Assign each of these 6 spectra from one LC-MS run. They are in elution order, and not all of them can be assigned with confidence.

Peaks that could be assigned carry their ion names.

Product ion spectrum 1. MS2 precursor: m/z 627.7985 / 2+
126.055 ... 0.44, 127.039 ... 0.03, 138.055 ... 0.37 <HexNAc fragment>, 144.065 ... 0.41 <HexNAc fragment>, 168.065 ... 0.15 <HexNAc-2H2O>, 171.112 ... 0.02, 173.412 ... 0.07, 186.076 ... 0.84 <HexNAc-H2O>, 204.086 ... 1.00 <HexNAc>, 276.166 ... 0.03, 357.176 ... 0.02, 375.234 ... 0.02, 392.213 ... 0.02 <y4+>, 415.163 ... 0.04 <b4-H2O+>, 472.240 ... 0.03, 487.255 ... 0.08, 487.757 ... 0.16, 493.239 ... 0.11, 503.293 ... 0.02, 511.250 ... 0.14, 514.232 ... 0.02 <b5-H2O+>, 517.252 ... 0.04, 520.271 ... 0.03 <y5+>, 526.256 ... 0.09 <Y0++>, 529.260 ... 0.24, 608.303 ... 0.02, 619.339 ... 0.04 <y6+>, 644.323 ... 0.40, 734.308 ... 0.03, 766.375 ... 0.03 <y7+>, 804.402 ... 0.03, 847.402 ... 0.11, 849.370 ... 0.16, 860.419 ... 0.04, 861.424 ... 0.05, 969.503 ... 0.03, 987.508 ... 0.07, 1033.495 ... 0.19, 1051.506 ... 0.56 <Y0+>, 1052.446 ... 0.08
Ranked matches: {"EGVM[Oxidation]VQTSGK plus O-linked sugar of composition HexNAc1 (+203.079 Da), site not determined": "90%"}

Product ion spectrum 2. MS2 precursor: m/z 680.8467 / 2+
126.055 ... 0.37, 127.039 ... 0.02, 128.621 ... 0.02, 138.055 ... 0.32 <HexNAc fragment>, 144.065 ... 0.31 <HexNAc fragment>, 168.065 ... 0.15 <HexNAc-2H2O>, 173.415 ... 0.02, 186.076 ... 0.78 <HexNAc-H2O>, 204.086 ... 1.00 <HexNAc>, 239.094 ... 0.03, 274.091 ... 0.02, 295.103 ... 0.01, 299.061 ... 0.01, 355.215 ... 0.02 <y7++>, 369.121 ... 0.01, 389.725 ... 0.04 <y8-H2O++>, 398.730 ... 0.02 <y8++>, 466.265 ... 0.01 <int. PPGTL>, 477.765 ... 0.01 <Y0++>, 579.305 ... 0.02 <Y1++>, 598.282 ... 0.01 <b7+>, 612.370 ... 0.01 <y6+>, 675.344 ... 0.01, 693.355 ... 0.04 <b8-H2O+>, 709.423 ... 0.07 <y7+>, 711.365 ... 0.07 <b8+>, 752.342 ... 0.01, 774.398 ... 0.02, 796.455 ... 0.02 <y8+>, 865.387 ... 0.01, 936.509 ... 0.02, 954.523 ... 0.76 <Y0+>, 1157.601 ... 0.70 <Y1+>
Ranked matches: {"ASSPPGTLPK with O-linked sugar of composition HexNAc2 (+406.159 Da) (unlocalised)": "90%"}

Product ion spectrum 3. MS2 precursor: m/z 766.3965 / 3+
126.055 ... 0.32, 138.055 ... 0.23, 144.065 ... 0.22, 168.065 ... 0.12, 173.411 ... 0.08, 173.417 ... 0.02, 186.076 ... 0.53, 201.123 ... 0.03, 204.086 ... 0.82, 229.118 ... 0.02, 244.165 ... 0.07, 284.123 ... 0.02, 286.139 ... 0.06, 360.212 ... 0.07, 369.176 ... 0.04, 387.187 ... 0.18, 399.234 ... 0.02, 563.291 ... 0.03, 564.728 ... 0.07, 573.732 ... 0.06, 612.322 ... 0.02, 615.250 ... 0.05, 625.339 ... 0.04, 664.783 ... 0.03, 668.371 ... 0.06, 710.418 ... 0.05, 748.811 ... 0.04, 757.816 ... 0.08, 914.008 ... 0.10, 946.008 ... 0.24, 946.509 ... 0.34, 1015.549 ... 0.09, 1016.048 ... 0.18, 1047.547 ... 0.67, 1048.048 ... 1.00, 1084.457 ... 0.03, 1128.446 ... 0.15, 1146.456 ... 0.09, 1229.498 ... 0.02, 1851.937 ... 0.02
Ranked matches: none found

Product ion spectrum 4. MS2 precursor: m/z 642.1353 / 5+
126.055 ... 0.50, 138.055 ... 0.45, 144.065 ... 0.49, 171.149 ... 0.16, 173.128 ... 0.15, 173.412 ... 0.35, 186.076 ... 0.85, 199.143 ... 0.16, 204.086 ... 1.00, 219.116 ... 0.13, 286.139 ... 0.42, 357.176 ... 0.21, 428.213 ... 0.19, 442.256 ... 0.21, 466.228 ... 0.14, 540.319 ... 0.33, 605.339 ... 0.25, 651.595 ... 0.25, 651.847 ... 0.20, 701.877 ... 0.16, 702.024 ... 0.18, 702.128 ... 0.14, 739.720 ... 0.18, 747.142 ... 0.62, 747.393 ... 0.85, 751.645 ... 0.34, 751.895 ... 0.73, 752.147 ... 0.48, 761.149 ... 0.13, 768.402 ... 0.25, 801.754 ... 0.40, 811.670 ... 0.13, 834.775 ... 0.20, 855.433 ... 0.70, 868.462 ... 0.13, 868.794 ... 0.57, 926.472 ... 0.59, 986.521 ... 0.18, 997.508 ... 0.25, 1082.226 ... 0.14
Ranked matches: unassigned

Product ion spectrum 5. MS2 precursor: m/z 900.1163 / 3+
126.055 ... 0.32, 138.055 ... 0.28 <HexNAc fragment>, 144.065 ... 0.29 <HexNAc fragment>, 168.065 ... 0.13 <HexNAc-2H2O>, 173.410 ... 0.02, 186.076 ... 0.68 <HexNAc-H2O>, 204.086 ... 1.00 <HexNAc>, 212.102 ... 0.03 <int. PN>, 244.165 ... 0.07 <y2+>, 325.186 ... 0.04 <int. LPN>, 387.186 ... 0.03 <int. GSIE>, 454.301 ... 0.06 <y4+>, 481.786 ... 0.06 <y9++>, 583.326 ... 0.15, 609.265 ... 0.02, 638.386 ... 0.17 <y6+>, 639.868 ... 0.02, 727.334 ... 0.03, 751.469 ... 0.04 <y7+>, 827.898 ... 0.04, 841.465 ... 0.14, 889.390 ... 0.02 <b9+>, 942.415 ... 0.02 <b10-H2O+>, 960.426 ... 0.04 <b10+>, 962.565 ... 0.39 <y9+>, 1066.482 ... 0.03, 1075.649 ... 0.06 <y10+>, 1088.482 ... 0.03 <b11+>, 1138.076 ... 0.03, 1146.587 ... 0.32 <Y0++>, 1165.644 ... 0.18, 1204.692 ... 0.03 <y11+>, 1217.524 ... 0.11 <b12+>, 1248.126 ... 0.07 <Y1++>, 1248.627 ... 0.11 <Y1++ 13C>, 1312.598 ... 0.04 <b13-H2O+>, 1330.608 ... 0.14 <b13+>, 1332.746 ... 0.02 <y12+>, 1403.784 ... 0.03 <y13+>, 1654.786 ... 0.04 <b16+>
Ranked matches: {"AGSIEDTSQAQELPNLPSPLPK, carrying O-linked sugar of composition HexNAc2 (+406.159 Da) at an undetermined site": "90%"}

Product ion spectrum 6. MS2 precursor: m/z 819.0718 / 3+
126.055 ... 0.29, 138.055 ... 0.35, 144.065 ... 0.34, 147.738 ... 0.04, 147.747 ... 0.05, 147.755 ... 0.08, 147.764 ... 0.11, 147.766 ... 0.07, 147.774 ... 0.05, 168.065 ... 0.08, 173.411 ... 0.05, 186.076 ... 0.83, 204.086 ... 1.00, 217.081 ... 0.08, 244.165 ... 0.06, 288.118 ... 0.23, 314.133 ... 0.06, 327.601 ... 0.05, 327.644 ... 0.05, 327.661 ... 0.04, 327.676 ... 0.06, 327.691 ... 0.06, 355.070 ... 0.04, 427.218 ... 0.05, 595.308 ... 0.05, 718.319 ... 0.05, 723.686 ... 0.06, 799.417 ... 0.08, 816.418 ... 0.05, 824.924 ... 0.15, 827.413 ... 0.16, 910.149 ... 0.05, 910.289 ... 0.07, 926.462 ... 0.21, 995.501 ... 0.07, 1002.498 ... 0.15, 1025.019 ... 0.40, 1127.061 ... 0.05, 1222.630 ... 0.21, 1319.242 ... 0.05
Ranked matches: none found

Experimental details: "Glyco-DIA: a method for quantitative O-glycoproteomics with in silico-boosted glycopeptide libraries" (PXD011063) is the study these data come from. The sample analysed here came from Homo sapiens. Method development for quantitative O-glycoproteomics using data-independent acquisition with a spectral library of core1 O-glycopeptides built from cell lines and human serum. Serum digested with trypsin after RapiGest, reduction and alkylation; C18 cleanup; neuraminidase desialylation; Jacalin lectin weak affinity chromatography for T/Tn glycopeptides; high-pH fractionation; Orbitrap Fusion HCD DDA. Recorded for this sample: material: cells; extract: tryptic digest, VVA lectin enrichment (Tn glycopeptides). The enzyme used for digestion was trypsin. The measurements used Orbitrap Fusion as the mass spectrometer and HCD for fragmentation.